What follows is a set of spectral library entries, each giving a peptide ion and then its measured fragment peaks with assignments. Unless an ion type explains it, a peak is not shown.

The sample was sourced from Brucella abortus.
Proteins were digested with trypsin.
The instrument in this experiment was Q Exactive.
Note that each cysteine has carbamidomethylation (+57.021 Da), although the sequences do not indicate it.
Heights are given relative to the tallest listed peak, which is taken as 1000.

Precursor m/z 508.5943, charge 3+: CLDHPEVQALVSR
133.044 <140> = a1; 158.093 <142> = y1-NH3
175.119 <733> = y1; 245.125 <174> = y2-NH3
246.127 <424> = a2; 262.152 <218> = y2
326.175 <76> = internal-PEV; 361.221 <473> = y3
376.656 <155> = b6++; 426.193 <60> = b7++
474.299 <629> = y4; 498.212 <213> = a4
499.786 <76> = y9++; 526.210 <256> = b4
545.346 <1000> = y5; 673.406 <362> = y6
724.313 <78> = a6; 752.306 <333> = b6
772.465 <202> = y7; 823.378 <129> = a7
851.373 <363> = b7; 998.561 <260> = y9
Reliability: firm

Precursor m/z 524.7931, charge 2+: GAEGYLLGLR
129.066 <341> = b2; 136.076 <192> = Y immonium
175.119 <305> = y1; 187.072 <68> = internal-EG
288.203 <43> = y2; 345.224 <556> = y3
441.279 <47> = y4-NH3; 458.309 <627> = y4
571.393 <725> = y5; 734.462 <298> = y6
791.472 <1000> = y7; 902.514 <125> = y8-H2O
920.524 <365> = y8
Reliability: firm

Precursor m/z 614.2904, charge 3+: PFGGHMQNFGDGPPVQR
120.081 <404> = F immonium; 175.119 <213> = y1
217.134 <316> = a2; 245.129 <83> = b2
252.109 <103> = internal-GGH; 298.680 <174> = y5++
303.180 <38> = y2; 378.168 <170> = b7++
402.248 <42> = y3; 426.677 <37> = b8-NH3++
435.191 <203> = b8++; 468.235 <84> = a5
496.231 <184> = b5; 499.300 <472> = y4
511.208 <103> = internal-HMQN; 596.356 <314> = y5
627.275 <134> = b6; 636.349 <39> = y6-NH3
653.375 <1000> = y6; 768.402 <170> = y7
825.423 <509> = y8; 869.374 <161> = b8
972.490 <171> = y9; 1086.539 <146> = y10
Reliability: firm

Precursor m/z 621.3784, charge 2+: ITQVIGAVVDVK
130.087 <63> = y1-NH3; 147.113 <158> = y1
187.145 <238> = a2; 197.129 <256> = b2-H2O
215.139 <121> = b2; 230.114 <322> = internal-TQ
242.150 <43> = internal-IGA; 246.182 <352> = y2
314.173 <39> = internal-VVD; 325.188 <510> = b3-H2O
327.206 <99> = internal-GAVV; 329.182 <229> = internal-TQV
343.196 <332> = b3; 361.209 <241> = y3
414.273 <93> = a4; 442.271 <242> = b4
460.279 <240> = y4; 505.309 <174> = y10-H2O++
559.350 <169> = y5; 630.389 <116> = y6
687.406 <1000> = y7; 800.490 <984> = y8
899.558 <519> = y9; 1010.602 <114> = y10-NH3
1027.619 <158> = y10; 1128.674 <41> = y11
Reliability: firm